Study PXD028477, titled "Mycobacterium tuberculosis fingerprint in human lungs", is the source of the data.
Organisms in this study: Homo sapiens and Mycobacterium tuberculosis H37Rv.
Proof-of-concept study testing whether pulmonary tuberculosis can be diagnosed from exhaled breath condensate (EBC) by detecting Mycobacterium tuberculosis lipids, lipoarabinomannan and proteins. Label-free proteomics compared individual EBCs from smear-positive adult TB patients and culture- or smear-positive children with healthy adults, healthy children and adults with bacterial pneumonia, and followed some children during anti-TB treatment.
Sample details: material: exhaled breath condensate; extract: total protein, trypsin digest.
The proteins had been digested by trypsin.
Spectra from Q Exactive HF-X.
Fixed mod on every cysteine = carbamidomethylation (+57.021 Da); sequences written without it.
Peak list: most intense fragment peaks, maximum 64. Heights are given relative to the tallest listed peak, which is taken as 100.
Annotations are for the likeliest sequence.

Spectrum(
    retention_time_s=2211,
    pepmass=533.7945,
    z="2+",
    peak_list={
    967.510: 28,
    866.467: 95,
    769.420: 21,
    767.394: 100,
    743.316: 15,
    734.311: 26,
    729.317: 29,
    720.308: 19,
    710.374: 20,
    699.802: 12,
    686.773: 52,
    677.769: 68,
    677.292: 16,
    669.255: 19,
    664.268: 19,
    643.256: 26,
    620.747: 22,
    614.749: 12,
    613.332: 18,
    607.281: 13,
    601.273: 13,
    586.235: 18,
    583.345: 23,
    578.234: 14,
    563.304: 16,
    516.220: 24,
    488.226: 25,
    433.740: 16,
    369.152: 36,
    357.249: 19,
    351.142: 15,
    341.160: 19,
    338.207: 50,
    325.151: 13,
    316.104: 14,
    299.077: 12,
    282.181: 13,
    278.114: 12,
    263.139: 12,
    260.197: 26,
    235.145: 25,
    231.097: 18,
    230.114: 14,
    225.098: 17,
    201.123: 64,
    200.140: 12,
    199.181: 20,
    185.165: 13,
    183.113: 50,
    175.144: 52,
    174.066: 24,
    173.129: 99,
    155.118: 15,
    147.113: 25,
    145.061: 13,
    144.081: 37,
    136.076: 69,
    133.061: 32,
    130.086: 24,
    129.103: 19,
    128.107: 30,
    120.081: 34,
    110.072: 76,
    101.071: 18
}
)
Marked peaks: 147.113 y1; 260.197 y2; 563.304 y5; 710.374 y6; 767.394 y7; 866.467 y8; 967.510 y9; 201.123 b2; 129.103 y1-H2O; 130.086 y1-NH3; 183.113 b2-H2O; 282.181 b3-H2O; 173.129 a2; 120.081 imm. F
Peptide call: VTVGFTSDIK
Chance of being right: 99%
Molecular formula: C48H79N11O16
Calculated monoisotopic mass: 1065.5706 Da
Precursor error: +3.6 ppm
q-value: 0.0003
Neutral mass: 1065.574 Da